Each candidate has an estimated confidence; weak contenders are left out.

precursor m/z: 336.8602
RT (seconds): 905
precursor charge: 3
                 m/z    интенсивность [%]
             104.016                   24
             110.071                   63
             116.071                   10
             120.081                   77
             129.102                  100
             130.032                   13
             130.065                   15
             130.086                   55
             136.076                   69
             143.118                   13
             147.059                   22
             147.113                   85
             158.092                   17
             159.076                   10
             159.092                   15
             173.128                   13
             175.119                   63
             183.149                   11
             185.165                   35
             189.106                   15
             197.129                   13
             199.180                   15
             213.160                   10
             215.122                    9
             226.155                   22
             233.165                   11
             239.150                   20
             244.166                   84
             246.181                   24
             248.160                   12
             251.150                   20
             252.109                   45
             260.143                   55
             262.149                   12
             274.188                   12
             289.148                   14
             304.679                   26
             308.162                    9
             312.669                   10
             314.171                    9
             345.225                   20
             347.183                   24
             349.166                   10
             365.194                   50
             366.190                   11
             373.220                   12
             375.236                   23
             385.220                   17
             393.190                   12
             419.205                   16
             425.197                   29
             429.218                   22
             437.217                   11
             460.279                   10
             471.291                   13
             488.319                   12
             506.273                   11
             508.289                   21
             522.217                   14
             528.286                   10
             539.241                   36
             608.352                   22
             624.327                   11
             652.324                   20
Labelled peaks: 110.071 -> imm H | 129.102 -> y1-H2O | 130.086 -> y1-NH3 | 147.113 -> y1 | 226.155 -> y2-H2O | 244.166 -> y2 | 260.143 -> a2 | 304.679 -> y5++ | 365.194 -> int. LHN | 425.197 -> int. C(pam)LH | 471.291 -> y4 | 539.241 -> int. C(pam)LHN | 608.352 -> y5 | 624.327 -> a5 | 652.324 -> b5
Possible sequences:
  LC(pam)LHNLPK (fair)
Neutral mass: 1007.559 Da

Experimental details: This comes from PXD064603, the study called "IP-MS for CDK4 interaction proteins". The sample was prepared from Homo sapiens. The sample: strain: HEK-293T; material: cells; genotype: Flag-CDK4 overexpression; treatment: anti-Flag immunoprecipitation; time: 48 h after transfection; extract: Flag M2-agarose pull-down, SDS-PAGE. The proteins were cleaved with trypsin. The instrument in this experiment was Orbitrap Fusion Lumos; ions were fragmented by HCD.